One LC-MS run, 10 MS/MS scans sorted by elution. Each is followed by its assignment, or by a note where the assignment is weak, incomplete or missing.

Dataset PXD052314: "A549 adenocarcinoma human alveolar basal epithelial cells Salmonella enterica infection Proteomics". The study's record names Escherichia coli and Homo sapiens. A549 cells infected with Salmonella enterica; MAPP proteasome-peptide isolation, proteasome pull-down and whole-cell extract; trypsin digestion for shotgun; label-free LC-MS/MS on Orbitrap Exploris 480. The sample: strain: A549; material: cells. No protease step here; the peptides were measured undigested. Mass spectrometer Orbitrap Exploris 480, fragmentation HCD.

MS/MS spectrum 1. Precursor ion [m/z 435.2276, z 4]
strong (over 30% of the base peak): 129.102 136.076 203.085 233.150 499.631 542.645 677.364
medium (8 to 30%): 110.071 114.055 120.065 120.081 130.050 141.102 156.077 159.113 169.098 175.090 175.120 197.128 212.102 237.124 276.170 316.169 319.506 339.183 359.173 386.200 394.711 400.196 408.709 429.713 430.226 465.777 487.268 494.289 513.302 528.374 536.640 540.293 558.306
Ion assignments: no ion series assigned
Interpretation: unassigned
Measured neutral mass: 1736.881 Da

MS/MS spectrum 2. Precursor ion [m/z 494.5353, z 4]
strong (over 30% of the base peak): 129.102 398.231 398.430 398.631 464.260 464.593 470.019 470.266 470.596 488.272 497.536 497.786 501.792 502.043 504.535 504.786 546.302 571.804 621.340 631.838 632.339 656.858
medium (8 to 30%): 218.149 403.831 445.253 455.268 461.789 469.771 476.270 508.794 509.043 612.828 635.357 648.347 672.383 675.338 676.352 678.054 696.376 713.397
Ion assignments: no ion series assigned
Interpretation: no peptide assigned
Measured neutral mass: 1974.112 Da

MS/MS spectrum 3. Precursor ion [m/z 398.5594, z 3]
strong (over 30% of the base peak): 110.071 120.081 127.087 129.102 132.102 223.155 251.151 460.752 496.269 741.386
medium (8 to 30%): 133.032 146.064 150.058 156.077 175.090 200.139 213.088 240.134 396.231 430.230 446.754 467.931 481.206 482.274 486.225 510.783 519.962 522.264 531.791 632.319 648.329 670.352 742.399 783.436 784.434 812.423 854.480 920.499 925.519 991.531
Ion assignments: no ion series assigned
Interpretation: no peptide assigned
Measured neutral mass: 1192.656 Da

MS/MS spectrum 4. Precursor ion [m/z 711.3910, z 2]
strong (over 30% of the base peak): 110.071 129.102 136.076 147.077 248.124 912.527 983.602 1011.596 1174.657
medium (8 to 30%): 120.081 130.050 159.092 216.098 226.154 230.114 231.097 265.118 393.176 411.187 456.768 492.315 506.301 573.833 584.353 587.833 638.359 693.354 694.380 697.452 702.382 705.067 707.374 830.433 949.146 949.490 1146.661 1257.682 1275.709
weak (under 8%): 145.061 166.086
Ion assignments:
mz,ion
147.08,y_1
248.12,y_2
411.19,y_3
584.35,b_5
912.53,b_8
456.77,b_8++
1011.60,b_9
506.30,b_9++
1174.66,b_10
587.83,b_10++
1275.71,b_11
638.36,b_11++
130.05,y_1-NH3
230.11,y_2-H2O
231.10,y_2-NH3
393.18,y_3-H2O
983.60,a_9
1146.66,a_10
702.38,p-H2O++
216.10,SQ internal
265.12,YT internal
136.08,Imm-Y
Interpretation: KRIADISQVYTQ, 90%
Modified residues: none; Chemical formula: C62H104N18O20; Precursor mass error: +0.0 ppm; Measured neutral mass: 1420.767 Da

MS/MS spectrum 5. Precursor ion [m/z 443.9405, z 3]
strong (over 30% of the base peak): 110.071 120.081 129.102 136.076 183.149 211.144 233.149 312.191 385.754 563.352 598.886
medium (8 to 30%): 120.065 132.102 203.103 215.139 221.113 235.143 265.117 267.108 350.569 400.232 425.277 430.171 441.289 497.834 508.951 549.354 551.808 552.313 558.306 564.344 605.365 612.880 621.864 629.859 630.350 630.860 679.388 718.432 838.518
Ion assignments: no ion series assigned
Interpretation: no peptide assigned
Measured neutral mass: 1328.800 Da

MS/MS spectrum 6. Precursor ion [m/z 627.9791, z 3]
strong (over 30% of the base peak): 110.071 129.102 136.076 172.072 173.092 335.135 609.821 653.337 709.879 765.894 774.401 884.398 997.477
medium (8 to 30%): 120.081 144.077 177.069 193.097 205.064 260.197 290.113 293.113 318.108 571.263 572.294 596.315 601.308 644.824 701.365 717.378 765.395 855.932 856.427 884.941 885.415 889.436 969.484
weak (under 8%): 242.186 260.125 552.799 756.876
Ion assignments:
mz,ion
609.82,y_11++
653.34,y_12++
709.88,y_13++
774.40,y_14++
855.93,y_15++
172.07,b_2
335.14,b_3
601.31,y_11-NH3++
644.82,y_12-NH3++
701.37,y_13-NH3++
765.40,y_14-H2O++
765.89,y_14-NH3++
318.11,b_3-NH3
144.08,a_2
173.09,TA internal
293.11,YE internal
120.08,Imm-F
136.08,Imm-Y
856.43,y_15++ isotope
Interpretation: NGYELSPTAAANFTRRN, 90%
Modified residues: none; Chemical formula: C80H124N26O27; Precursor mass error: +1.4 ppm; Measured neutral mass: 1880.915 Da

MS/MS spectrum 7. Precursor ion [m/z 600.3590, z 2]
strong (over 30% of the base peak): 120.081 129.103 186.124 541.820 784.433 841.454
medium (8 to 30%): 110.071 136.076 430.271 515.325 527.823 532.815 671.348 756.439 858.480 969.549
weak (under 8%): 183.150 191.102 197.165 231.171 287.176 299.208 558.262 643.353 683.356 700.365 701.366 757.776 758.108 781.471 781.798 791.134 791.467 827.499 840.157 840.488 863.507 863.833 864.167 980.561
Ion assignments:
mz,ion
231.17,y_2
558.26,b_5
671.35,b_6
784.43,b_7
841.45,b_8
969.55,b_9
541.82,b_10++
532.82,b_10-H2O++
643.35,a_6
756.44,a_7
299.21,LGK internal
Interpretation: REQGSLLGKLV, 90%
Modified residues: none; Chemical formula: C52H94N16O16; Precursor mass error: +0.1 ppm; Measured neutral mass: 1198.703 Da

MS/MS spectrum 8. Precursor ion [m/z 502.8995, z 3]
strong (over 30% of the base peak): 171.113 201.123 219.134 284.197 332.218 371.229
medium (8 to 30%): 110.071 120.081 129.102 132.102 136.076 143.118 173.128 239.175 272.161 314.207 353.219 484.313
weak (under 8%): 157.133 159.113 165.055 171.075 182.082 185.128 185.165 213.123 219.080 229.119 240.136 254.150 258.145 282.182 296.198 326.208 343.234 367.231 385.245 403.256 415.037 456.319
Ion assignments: no ion series assigned
Interpretation: none found
Measured neutral mass: 1505.677 Da

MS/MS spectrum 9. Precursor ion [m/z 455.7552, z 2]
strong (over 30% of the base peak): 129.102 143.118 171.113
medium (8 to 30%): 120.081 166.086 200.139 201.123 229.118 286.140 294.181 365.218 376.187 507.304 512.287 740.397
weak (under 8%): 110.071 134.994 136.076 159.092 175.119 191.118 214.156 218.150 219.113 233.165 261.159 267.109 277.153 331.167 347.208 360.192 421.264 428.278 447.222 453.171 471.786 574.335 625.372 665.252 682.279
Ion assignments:
mz,ion
166.09,y_1
294.18,y_2
365.22,y_3
512.29,y_4
625.37,y_5
740.40,y_6
171.11,b_2
286.14,b_3
277.15,y_2-NH3
347.21,y_3-H2O
143.12,a_2
191.12,FA-CO internal
200.14,AK internal
201.12,LD-CO internal
219.11,FA internal
229.12,LD internal
233.17,IF-CO internal
261.16,IF internal
376.19,DIF internal
447.22,DIFA internal
120.08,Imm-F
Interpretation: GLDIFAKF, 98%
Modified residues: none; Chemical formula: C45H67N9O11; Precursor mass error: -0.2 ppm; Measured neutral mass: 909.496 Da

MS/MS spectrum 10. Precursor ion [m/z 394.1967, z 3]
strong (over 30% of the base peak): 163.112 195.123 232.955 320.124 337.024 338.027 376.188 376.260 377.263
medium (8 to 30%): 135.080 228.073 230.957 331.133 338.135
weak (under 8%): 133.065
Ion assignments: no ion series assigned
Interpretation: no peptide assigned
Measured neutral mass: 1179.568 Da